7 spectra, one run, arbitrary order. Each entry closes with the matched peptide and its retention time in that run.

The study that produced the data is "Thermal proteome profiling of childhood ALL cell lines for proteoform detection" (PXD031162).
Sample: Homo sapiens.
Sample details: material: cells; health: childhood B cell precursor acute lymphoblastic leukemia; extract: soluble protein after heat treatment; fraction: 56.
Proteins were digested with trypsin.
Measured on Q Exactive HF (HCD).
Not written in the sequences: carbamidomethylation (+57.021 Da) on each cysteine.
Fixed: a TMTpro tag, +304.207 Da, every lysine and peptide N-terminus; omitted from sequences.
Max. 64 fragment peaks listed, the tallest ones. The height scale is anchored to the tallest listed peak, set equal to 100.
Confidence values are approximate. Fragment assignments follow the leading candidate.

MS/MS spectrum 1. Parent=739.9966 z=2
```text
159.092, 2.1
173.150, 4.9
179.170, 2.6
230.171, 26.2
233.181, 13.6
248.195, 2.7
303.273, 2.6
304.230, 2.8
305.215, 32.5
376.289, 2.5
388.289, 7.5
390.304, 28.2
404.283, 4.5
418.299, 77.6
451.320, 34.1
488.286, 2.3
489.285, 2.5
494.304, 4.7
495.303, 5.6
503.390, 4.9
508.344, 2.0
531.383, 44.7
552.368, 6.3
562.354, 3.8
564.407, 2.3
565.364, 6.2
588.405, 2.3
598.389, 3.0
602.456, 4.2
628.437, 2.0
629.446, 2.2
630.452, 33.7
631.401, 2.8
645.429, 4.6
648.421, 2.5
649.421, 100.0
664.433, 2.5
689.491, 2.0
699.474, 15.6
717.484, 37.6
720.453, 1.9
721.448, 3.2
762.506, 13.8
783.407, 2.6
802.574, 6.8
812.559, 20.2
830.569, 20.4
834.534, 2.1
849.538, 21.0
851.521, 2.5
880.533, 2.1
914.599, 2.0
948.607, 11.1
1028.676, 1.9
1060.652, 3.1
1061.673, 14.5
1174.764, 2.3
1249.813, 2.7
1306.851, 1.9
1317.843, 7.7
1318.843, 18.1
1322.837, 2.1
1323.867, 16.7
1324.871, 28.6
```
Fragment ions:
451.320: y1 +K
552.368: y2 +T
649.421: y3 +P
762.506: y4 +L
849.538: y5 +S
948.607: y6 +V
418.299: b1 +L
531.383: b2 +L
630.452: b3 +V
717.484: b4 +S
830.569: b5 +L
1028.676: b7 +PT
699.474: b4-H2O
812.559: b5-H2O
390.304: a1
503.390: a2
602.456: a3
689.491: a4
802.574: a5
305.215: cleaved tag
Sequence: LLVSLPTK (high, 99%)
Eluted at 48.6 min

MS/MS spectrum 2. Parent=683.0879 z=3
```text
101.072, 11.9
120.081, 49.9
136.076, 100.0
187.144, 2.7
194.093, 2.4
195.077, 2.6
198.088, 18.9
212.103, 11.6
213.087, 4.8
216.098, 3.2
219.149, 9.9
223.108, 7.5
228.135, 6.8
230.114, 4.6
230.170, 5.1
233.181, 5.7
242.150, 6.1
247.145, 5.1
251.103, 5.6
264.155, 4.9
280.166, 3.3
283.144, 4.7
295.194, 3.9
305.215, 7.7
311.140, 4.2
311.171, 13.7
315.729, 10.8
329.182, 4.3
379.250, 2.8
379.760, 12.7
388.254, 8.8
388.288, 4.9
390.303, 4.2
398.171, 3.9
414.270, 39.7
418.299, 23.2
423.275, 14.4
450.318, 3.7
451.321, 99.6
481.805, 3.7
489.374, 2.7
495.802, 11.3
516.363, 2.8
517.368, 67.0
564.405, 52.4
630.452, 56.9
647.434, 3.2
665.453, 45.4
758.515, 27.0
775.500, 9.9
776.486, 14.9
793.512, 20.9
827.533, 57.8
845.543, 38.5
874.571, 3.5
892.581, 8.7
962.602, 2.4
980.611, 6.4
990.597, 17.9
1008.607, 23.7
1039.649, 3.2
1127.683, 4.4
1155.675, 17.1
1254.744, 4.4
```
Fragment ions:
451.321: y1 +K
564.405: y2 +L
665.453: y3 +T
793.512: y4 +Q
892.581: y5 +V
1039.649: y6 +F
418.299: b1 +L
517.368: b2 +V
630.452: b3 +I
758.515: b4 +Q
845.543: b5 +S
1008.607: b6 +Y
1155.675: b7 +F
1254.744: b8 +V
775.500: y4-H2O
776.486: y4-NH3
388.254: y4-H2O^2
874.571: y5-H2O
827.533: b5-H2O
990.597: b6-H2O
390.303: a1
489.374: a2
980.611: a6
1127.683: a7
198.088: int. QS-H2O
212.103: int. QT-H2O
216.098: int. QS
219.149: int. FV-CO
223.108: int. SY-CO
228.135: int. VQ
230.114: int. QT
242.150: int. IQ
247.145: int. FV
251.103: int. SY
283.144: int. YF-CO
311.140: int. YF
311.171: int. IQS-H2O
329.182: int. IQS
398.171: int. SYF
101.072: Imm-Q
120.081: Imm-F
136.076: Imm-Y
305.215: cleaved tag
Sequence: LVIQSYFVQTLK (high, 99%)
Eluted at 54.1 min

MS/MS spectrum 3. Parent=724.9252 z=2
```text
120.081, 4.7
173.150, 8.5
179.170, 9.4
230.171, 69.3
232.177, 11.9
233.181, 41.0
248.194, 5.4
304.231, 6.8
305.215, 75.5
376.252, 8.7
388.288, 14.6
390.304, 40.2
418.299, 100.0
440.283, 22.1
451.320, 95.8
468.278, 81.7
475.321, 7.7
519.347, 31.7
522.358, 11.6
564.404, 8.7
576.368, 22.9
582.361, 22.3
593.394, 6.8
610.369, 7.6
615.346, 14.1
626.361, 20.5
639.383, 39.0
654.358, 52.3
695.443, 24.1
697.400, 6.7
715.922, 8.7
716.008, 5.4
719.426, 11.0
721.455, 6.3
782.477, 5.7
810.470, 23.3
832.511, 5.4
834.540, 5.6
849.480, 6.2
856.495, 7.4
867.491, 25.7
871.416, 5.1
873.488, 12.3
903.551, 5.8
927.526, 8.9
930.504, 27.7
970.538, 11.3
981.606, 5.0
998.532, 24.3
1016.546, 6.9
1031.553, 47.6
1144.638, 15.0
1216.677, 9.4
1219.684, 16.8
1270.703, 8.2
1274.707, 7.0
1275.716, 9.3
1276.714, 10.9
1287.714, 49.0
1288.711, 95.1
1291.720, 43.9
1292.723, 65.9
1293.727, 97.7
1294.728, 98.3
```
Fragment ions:
451.320: y1 +K
582.361: y2 +M
639.383: y3 +G
873.488: y5 +FS
930.504: y6 +G
1031.553: y7 +T
418.299: b1 +L
519.347: b2 +T
576.368: b3 +G
810.470: b5 +FS
867.491: b6 +G
998.532: b7 +M
849.480: b6-H2O
390.304: a1
782.477: a5
970.538: a7
715.922: precursor-H2O^2
120.081: Imm-F
305.215: cleaved tag
Sequence: LTGFSGMK (high, 98%)
Eluted at 40.5 min

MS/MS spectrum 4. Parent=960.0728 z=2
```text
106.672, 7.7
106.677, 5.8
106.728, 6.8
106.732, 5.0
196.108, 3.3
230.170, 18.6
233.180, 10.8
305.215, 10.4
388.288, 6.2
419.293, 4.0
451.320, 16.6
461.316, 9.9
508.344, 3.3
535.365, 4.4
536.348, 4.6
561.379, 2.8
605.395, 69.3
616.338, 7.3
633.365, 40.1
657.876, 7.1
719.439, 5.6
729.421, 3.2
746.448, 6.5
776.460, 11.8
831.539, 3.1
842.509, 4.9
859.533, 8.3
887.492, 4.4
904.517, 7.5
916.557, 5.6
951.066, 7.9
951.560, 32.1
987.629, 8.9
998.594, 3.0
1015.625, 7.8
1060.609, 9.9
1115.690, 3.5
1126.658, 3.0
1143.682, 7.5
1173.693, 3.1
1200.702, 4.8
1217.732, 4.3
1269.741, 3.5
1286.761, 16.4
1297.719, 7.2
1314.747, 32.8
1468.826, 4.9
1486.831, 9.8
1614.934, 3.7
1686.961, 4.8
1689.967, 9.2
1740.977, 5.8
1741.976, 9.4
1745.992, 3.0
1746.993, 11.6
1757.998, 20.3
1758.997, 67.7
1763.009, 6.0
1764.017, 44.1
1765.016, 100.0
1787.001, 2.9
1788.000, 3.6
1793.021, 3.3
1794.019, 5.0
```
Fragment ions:
451.320: y1 +K
508.344: y2 +G
605.395: y3 +P
719.439: y4 +N
776.460: y5 +G
904.517: y6 +Q
1060.609: y8 +GV
1173.693: y9 +I
461.316: b1 +R
633.365: b3 +GD
746.448: b4 +I
859.533: b5 +I
916.557: b6 +G
1015.625: b7 +V
1143.682: b8 +Q
1200.702: b9 +G
1314.747: b10 +N
657.876: b10^2
1468.826: b12 +PG
887.492: y6-NH3
1269.741: y10-NH3
616.338: b3-NH3
729.421: b4-NH3
842.509: b5-NH3
998.594: b7-NH3
1126.658: b8-NH3
1297.719: b10-NH3
831.539: a5
987.629: a7
1115.690: a8
951.066: precursor-H2O^2
951.560: precursor-NH3^2
305.215: cleaved tag
Sequence: RGDIIGVQGNPGK (high, 99%)
Eluted at 29.1 min

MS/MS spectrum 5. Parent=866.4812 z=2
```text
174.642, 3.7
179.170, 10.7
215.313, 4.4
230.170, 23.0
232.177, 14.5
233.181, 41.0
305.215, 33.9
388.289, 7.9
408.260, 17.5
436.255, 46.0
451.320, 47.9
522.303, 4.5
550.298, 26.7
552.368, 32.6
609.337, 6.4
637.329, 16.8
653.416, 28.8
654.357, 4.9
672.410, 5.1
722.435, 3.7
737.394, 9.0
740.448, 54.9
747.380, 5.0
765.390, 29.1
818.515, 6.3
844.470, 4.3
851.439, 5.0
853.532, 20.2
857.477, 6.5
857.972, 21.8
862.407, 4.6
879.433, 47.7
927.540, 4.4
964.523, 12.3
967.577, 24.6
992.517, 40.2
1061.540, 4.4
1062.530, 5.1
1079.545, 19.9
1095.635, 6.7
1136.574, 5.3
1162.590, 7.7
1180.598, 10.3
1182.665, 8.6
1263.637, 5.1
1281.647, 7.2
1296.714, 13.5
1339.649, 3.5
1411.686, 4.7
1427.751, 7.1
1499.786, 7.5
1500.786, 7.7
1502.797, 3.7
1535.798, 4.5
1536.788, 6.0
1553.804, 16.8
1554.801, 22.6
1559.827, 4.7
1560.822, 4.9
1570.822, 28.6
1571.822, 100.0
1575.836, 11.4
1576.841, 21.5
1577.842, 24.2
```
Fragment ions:
451.320: y1 +K
552.368: y2 +T
653.416: y3 +T
740.448: y4 +S
853.532: y5 +L
967.577: y6 +N
1095.635: y7 +Q
1182.665: y8 +S
1296.714: y9 +N
436.255: b1 +M
550.298: b2 +N
637.329: b3 +S
765.390: b4 +Q
879.433: b5 +N
992.517: b6 +L
1079.545: b7 +S
1180.598: b8 +T
1281.647: b9 +T
722.435: y4-H2O
747.380: b4-H2O
862.407: b5-NH3
1061.540: b7-H2O
1062.530: b7-NH3
1162.590: b8-H2O
1263.637: b9-H2O
408.260: a1
522.303: a2
609.337: a3
737.394: a4
851.439: a5
964.523: a6
857.477: precursor-H2O^2
857.972: precursor-NH3^2
305.215: cleaved tag
Sequence: MNSQNLSTTK (high, 99%)
Eluted at 29.1 min

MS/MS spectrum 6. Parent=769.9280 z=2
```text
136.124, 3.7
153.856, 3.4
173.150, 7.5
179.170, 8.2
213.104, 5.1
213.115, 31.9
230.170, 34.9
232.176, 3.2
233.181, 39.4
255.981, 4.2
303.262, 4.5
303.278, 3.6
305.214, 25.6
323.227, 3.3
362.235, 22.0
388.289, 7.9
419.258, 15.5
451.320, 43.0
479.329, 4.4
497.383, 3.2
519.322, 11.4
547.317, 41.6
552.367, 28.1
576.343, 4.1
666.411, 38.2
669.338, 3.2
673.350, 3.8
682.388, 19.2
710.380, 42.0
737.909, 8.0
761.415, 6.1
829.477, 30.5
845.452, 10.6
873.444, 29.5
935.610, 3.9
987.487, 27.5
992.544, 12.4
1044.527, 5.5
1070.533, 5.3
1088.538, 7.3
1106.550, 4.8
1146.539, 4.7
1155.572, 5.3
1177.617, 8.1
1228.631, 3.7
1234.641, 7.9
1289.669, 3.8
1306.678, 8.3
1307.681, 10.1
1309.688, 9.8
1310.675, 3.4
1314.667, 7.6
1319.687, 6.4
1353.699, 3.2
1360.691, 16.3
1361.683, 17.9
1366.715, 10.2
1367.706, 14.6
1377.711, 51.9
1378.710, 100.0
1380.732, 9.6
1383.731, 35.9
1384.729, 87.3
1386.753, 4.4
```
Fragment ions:
451.320: y1 +K
552.367: y2 +T
666.411: y3 +N
829.477: y4 +Y
992.544: y5 +Y
1177.617: y7 +GQ
362.235: b1 +G
419.258: b2 +G
547.317: b3 +Q
710.380: b4 +Y
873.444: b5 +Y
987.487: b6 +N
1088.538: b7 +T
1070.533: b7-H2O
519.322: a3
682.388: a4
845.452: a5
761.415: precursor-NH3^2
305.214: cleaved tag
Sequence: GGQYYNTK (high, 99%)
Eluted at 26.1 min

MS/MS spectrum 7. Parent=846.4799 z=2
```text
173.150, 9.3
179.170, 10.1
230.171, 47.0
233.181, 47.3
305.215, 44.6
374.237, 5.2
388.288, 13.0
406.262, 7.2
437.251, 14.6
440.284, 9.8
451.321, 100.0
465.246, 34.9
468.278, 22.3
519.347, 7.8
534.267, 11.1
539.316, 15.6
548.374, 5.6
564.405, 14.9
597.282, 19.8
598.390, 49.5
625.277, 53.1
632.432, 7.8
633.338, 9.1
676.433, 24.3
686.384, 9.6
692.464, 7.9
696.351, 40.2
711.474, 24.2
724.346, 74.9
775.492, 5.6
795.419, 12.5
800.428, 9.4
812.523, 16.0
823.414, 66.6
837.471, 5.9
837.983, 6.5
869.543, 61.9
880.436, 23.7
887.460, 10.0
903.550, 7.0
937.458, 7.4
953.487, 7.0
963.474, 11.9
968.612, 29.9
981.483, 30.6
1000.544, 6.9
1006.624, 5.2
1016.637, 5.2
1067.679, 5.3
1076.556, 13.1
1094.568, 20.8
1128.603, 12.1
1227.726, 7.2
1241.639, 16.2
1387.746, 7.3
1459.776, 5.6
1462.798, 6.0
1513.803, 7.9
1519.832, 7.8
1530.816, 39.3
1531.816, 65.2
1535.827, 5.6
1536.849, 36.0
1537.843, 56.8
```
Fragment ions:
451.321: y1 +K
598.390: y2 +F
711.474: y3 +L
812.523: y4 +T
869.543: y5 +G
968.612: y6 +V
1067.679: y7 +V
465.246: b1 +C
625.277: b2 +C
724.346: b3 +V
823.414: b4 +V
880.436: b5 +G
981.483: b6 +T
1094.568: b7 +L
1241.639: b8 +F
963.474: b6-H2O
1076.556: b7-H2O
437.251: a1
597.282: a2
696.351: a3
795.419: a4
953.487: a6
837.471: precursor-H2O^2
305.215: cleaved tag
Sequence: CCVVGTLFK (high, 99%)
Eluted at 44.8 min